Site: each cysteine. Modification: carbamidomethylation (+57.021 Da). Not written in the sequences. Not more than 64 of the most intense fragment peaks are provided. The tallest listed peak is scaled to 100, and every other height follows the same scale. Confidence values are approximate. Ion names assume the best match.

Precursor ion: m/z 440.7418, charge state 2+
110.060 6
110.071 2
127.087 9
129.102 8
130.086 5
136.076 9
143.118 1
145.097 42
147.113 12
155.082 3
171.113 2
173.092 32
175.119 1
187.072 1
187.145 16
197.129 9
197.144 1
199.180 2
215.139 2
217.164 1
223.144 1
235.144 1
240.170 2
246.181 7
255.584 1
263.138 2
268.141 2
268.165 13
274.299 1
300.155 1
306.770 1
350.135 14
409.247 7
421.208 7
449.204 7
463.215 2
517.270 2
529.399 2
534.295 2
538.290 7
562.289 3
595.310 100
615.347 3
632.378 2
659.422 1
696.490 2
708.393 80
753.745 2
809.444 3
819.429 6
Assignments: 129.102: y1-H2O, 130.086: y1-NH3, 136.076: Imm-Y, 143.118: int(IG-CO), 145.097: a2, 147.113: y1, 155.082: b2-H2O, 171.113: int(IG), 173.092: b2, 187.072: int(GQ[Deamidated]), 187.145: int(TI-CO), 197.129: int(TI-H2O), 215.139: int(TI), 235.144: int(YV-CO), 246.181: y2, 263.138: int(YV), 268.165: b3-H2O, 300.155: int(IGQ[Deamidated]), 350.135: int(GQ[Deamidated]Y), 409.247: y3, 449.204: int(GQ[Deamidated]YV), 538.290: y4, 595.310: y5, 708.393: y6, 809.444: y7
Best hit: ATIGQ[Deamidated]YVK
Assignment confidence: high
Also possible: none
Chemical formula: C40H65N9O13 | Protein match: KN motif and ankyrin repeat domain-containing protein 4 (KANK4, Q5T7N3) | Location: 558-565 | Species: Homo sapiens | Observed mass: 879.469 Da

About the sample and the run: The material is from Homo sapiens. The data were collected using HCD fragmentation.